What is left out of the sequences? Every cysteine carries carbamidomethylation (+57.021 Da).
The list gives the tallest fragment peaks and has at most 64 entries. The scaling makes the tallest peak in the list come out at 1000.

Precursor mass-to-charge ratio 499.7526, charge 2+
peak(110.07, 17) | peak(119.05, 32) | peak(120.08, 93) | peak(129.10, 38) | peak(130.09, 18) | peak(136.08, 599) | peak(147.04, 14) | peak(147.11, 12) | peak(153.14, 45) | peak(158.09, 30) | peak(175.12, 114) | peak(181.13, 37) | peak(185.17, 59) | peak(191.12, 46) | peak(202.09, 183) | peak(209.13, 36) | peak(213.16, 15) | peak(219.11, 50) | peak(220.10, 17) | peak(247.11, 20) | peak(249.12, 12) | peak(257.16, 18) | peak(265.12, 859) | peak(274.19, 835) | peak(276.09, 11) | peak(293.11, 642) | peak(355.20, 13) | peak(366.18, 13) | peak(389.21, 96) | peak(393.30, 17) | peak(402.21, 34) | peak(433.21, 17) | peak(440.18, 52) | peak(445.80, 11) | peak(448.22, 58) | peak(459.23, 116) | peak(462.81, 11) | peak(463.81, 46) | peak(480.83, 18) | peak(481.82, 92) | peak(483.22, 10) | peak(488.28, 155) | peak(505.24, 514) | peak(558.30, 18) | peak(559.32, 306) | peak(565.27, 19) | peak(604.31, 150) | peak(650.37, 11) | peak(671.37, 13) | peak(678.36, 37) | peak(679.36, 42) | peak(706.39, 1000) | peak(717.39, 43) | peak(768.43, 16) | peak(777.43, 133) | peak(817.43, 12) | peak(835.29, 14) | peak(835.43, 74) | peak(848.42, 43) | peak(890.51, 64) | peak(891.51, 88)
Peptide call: YEFAVDVR (99%)
Modified residues: none | Calculated mass: 997.4869 Da | Cleavages seen: 7 of 7 | Protein match: Heat shock protein beta-7 (HSPB7, Q9UBY9) | Precursor neutral mass: 997.491 Da
Annotation:
120.08  F immonium
136.08  Y immonium
158.09  y1-17
175.12  y1
191.12  int. FA-28
219.11  int. FA
257.16  y2-17
265.12  a2
274.19  y2
293.11  b2
389.21  y3
433.21  int. FAVD
440.18  b3
488.28  y4
559.32  y5
706.39  y6
817.43  y7-18
835.43  y7

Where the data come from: Source organism: Homo sapiens. The data were collected using HCD fragmentation.